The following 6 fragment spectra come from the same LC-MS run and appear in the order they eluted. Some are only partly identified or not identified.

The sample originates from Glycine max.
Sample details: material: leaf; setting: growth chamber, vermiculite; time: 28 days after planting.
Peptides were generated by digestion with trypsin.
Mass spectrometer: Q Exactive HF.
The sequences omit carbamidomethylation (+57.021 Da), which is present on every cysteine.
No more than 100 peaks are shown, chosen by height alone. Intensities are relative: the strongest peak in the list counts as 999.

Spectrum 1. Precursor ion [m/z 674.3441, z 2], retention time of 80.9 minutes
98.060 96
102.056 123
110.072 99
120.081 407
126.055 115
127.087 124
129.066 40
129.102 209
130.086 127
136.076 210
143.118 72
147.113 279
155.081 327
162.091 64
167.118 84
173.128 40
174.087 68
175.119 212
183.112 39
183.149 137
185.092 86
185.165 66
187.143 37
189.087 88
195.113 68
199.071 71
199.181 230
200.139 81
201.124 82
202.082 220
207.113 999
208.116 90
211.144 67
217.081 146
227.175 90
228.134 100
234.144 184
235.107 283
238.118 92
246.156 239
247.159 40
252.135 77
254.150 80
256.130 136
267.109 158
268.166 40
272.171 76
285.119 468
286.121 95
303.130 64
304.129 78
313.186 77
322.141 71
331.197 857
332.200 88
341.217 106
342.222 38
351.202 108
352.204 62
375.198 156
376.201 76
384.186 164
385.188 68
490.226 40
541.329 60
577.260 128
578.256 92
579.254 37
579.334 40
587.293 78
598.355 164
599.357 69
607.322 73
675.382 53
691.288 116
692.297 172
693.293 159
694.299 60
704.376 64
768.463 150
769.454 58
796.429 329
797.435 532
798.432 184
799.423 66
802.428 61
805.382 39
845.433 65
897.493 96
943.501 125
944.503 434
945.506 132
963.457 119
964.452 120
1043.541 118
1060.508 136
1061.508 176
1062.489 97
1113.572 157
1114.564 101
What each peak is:
102.056  imm. E
120.081  imm. F
129.102  y1-H2O
130.086  y1-NH3
147.113  y1
207.113  a2
208.116  a2 13C
228.134  int GLG
234.144  y2
235.107  b2
268.166  int LGP
304.129  b3-H2O
313.186  y3-H2O
322.141  b3
331.197  y3
332.200  y3 13C
541.329  y5
598.355  y6
599.357  y6 13C
768.463  y8
897.493  y9
1113.572  y11
Hits:
1. SFSEEGLGPIPSK, 99%
Matched intensity: 33%
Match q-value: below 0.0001
From protein: Subtilisin-like protease (LOC100794807, I1K3S7)

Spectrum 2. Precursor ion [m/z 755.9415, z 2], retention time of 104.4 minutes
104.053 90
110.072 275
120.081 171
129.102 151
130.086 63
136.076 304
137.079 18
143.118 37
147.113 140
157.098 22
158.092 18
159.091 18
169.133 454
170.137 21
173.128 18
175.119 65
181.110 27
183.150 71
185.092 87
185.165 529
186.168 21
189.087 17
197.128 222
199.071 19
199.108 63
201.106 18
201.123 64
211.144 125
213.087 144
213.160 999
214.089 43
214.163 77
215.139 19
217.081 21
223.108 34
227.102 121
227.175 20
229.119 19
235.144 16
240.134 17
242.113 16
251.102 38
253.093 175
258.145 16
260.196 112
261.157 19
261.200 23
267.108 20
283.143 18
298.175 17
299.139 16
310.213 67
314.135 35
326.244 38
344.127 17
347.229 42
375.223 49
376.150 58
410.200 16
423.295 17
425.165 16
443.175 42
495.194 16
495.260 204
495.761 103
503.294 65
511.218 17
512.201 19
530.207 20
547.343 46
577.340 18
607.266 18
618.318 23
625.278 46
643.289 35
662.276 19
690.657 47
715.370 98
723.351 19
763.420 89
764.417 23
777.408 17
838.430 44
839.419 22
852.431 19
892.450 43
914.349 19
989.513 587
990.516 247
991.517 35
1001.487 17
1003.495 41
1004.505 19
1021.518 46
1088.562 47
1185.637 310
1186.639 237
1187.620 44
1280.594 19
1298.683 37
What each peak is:
129.102  y1-H2O
130.086  y1-NH3
147.113  y1
169.133  int PV-CO
170.137  int PV-CO 13C
173.128  int SL-CO
183.150  int IP-CO
185.165  a2
186.168  a2 13C
189.087  int ES-CO
197.128  int PV
199.071  int ES-H2O
199.108  int PE-CO
201.123  int SL
211.144  int IP
213.160  b2
214.163  b2 13C
217.081  int ES
227.102  int PE
260.196  y2
261.200  y2 13C
310.213  int VIP
314.135  int PES
326.244  b3
347.229  y3
423.295  b4
443.175  int PESE
495.260  y9 2+
495.761  y9 2+ 13C
530.207  int PESES
547.343  y5
643.289  int PESESL
763.420  y7
764.417  y7 13C
892.450  y8
989.513  y9
990.516  y9 13C
991.517  y9 13C2
1185.637  y11
1186.639  y11 13C
Hits:
1. IVIPVPESESLSLK, 99%
Matched intensity: 67%
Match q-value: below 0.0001

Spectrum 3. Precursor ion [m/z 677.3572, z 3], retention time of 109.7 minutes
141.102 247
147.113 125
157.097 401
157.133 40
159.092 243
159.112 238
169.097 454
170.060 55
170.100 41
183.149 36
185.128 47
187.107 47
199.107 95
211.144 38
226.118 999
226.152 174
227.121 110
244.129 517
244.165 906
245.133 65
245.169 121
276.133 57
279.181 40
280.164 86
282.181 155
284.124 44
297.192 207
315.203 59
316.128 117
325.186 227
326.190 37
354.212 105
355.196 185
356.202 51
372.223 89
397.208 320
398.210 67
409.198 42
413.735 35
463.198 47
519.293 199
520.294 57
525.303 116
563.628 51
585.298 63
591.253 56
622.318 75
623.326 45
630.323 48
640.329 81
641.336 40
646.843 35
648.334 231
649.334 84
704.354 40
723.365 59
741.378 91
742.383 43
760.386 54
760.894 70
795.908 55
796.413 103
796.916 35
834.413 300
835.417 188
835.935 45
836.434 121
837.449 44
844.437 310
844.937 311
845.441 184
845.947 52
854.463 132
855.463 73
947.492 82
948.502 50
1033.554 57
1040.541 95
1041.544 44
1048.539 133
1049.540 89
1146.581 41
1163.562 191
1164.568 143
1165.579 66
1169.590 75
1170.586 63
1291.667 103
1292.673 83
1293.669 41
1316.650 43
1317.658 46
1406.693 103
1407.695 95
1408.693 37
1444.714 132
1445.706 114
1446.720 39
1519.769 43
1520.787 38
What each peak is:
141.102  int PA-CO
147.113  y1
157.097  b2
157.133  int AL-CO
159.092  imm. W
159.112  int VS-CO
169.097  int PA
170.100  int PA 13C
185.128  int AL
187.107  int VS
226.118  b3-H2O
226.152  y2-H2O
227.121  b3-H2O 13C
244.129  b3
244.165  y2
245.133  b3 13C
245.169  y2 13C
276.133  int FQ
282.181  int PAL
316.128  int WE
325.186  b4-H2O
326.190  b4-H2O 13C
354.212  y3-H2O
355.196  y3-NH3
356.202  y3-NH3 13C
372.223  y3
397.208  int PALD
398.210  int PALD 13C
409.198  y6-NH3 2+
463.198  int WEF
519.293  y4
520.294  y4 13C
525.303  int PALDK
591.253  int WEFQ
630.323  y5-H2O
640.329  int PALDKD
641.336  int PALDKD 13C
648.334  y5
649.334  y5 13C
760.386  y12 2+
760.894  y12 2+ 13C
795.908  y13 2+
796.413  y13 2+ 13C
796.916  y13 2+ 13C2
834.413  y6
835.417  y6 13C
844.437  y14 2+
844.937  y14 2+ 13C
845.441  y14 2+ 13C2
845.947  y14 2+ 13C3
947.492  y7
948.502  y7 13C
1048.539  y8
1049.540  y8 13C
1163.562  y9
1164.568  y9 13C
1165.579  y9 13C2
1291.667  y10
1292.673  y10 13C
1293.669  y10 13C2
1406.693  y11
1407.695  y11 13C
1408.693  y11 13C2
1519.769  y12
Hits:
1. GVSVPALDKDTLWEFQPK, 99%
Matched intensity: 81%
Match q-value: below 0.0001

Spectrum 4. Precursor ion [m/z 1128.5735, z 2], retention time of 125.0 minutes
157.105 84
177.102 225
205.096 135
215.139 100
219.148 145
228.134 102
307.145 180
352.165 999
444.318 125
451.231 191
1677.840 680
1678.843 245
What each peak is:
177.102  a2
205.096  b2
228.134  int VQ
352.165  b3
444.318  y4
451.231  b4
1677.840  y15
1678.843  y15 13C
Hits:
1. GFFVQPTVFSNVQDDMLIAK, 90%
Matched intensity: 84%
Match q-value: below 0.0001
From protein: aldehyde dehydrogenase (NAD(+)) (ALDH2B4, I1KCH8)

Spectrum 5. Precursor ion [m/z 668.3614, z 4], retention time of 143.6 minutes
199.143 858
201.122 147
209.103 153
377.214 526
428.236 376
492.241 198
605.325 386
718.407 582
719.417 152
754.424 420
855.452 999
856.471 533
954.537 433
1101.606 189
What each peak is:
199.143  b2
201.122  int VT
209.103  int AH
377.214  y3
428.236  y7 2+
492.241  y4
605.325  y5
718.407  y6
719.417  y6 13C
954.537  y8
1101.606  y9
Hits:
1. VVVTGIAHFEAVTSSAFVHLLDTTR, 90%
Matched intensity: 67%
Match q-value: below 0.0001
From protein: methionine S-methyltransferase (MMT2, K7MEB1)

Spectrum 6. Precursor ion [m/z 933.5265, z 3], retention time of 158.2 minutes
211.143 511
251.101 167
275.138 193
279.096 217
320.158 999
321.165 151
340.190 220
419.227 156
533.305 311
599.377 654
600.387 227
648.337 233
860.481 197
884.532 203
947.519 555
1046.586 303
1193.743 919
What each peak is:
211.143  int PL
320.158  b3
321.165  b3 13C
419.227  b4
599.377  y5
884.532  y8
1193.743  y11
Hits:
1. TAFVPTGMSLTSEIVAPLVATLPLEIK, 60%